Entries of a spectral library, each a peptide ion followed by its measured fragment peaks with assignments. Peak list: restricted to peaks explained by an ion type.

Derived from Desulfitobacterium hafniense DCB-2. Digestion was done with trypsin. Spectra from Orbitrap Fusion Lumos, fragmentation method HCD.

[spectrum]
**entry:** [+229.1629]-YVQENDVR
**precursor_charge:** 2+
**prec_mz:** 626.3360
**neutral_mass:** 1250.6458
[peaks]
136.077; 50 <imm(Y)> / 158.094; 8 <y1-NH3>
175.120; 31 <y1> / 230.172; 48 <whole tag>
257.163; 11 <y2-NH3> / 274.189; 100 <y2>
365.242; 12 <a1> / 393.237; 23 <b1>
464.311; 4 <a2> / 492.306; 20 <b2>
620.365; 16 <b3> / 749.408; 9 <b4>
859.439; 18 <y7> / 863.450; 18 <b5>
978.480; 33 <b6>
Certainty: near certain

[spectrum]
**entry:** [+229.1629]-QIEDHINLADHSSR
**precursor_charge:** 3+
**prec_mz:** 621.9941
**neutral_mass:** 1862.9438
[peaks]
110.072; 48 <imm(H)> / 175.121; 6 <y1>
200.141; 2 <internal-IN-CO> / 225.100; 10 <internal-HS>
228.137; 4 <internal-IN> / 230.173; 5 <whole tag>
253.096; 6 <internal-DH> / 262.154; 2 <y2>
330.238; 3 <a1> / 349.187; 5 <y3>
358.233; 13 <b1> / 417.724; 2 <b5-H2O++>
426.729; 29 <b5++> / 468.236; 3 <y4-H2O>
469.220; 4 <y4-NH3> / 471.318; 10 <b2>
483.272; 3 <b6++> / 486.247; 45 <y4>
540.294; 9 <b7++> / 572.367; 2 <a3>
600.362; 13 <b3> / 601.275; 8 <y5>
672.313; 15 <y6> / 715.390; 100 <b4>
785.398; 11 <y7> / 824.455; 5 <a5>
834.440; 3 <b5-H2O> / 852.450; 16 <b5>
881.431; 3 <y8-H2O> / 882.418; 8 <y8-NH3>
899.442; 34 <y8> / 1012.527; 9 <y9>
Certainty: near certain

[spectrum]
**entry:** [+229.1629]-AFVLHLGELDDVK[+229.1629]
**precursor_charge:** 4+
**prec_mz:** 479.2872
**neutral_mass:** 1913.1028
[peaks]
110.072; 36 <imm(H)> / 171.114; 2 <internal-LG>
187.073; 2 <internal-GE> / 223.157; 3 <internal-LH-CO>
230.172; 11 <whole tag> / 231.063; 3 <internal-DD>
251.152; 6 <internal-LH> / 300.158; 4 <internal-LGE>
301.210; 5 <b1> / 359.252; 2 <y1-NH3>
376.279; 100 <y1> / 399.250; 32 <b5++>
420.284; 2 <a2> / 437.217; 2 <internal-HLGE>
448.279; 12 <b2> / 455.793; 8 <b6++>
475.348; 13 <y2> / 484.304; 13 <b7++>
519.354; 4 <a3> / 547.349; 28 <b3>
548.826; 21 <b8++> / 590.376; 6 <y3>
605.368; 3 <b9++> / 632.438; 3 <a4>
660.434; 70 <b4> / 662.882; 7 <b10++>
720.396; 5 <b11++> / 720.897; 5 <b11++ iso1>
769.499; 3 <a5> / 797.493; 8 <b5>
Certainty: near certain

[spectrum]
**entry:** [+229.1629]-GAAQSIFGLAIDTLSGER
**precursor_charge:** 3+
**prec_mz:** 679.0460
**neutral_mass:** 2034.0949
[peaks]
120.082; 52 <imm(F)> / 175.120; 20 <y1>
201.125; 12 <internal-SI> / 229.120; 10 <internal-ID>
230.172; 21 <whole tag> / 318.184; 12 <internal-IFG>
358.231; 11 <b2> / 429.269; 26 <b3>
448.218; 24 <y4> / 557.329; 43 <b4>
616.367; 10 <a5> / 626.352; 46 <b5-H2O>
644.362; 100 <b5> / 662.352; 51 <y6>
757.446; 63 <b6> / 777.380; 51 <y7>
890.465; 41 <y8> / 904.511; 14 <b7>
961.500; 24 <y9> / 961.537; 33 <b8>
1074.587; 11 <y10> / 1131.608; 31 <y11>
1278.675; 23 <y12>
Certainty: near certain